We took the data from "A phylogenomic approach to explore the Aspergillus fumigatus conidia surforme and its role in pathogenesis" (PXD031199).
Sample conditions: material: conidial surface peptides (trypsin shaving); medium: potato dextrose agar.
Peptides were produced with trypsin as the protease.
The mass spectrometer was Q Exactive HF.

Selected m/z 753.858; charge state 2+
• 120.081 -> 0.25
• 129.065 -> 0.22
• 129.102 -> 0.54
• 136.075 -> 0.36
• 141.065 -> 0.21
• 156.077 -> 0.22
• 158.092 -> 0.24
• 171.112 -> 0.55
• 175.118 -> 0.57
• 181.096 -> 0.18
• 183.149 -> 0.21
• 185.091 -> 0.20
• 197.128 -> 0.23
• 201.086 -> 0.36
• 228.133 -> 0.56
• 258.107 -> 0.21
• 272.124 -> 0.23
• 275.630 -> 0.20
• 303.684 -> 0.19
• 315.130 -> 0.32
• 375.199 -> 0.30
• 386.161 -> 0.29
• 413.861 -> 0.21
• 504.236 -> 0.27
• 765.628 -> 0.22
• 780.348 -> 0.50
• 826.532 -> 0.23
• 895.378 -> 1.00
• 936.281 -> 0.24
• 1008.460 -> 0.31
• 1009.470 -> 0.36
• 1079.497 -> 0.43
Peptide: IGGAEAIDFEEAER - secure, 99%
Mods: none
Calculated monoisotopic mass: 1505.6998 Da
Backbone bonds with an ion: 9 of 13
Observed mass: 1505.701 Da
Residues the ladder does not order: I1-G2, A4-E5, F9-E10, A12-E13
Annotated peaks:
m/z 120.081: immonium F
m/z 129.065: internal GA
m/z 158.092: y1-NH3
m/z 171.112: b2
m/z 175.118: y1
m/z 201.086: internal AE
m/z 228.133: b3
m/z 258.107: internal GAE
m/z 272.124: internal AEA
m/z 315.130: internal GGAE
m/z 375.199: y3
m/z 504.236: y4
m/z 780.348: y6
m/z 895.378: y7
m/z 1008.460: y8
m/z 1009.470: y8 M+1
m/z 1079.497: y9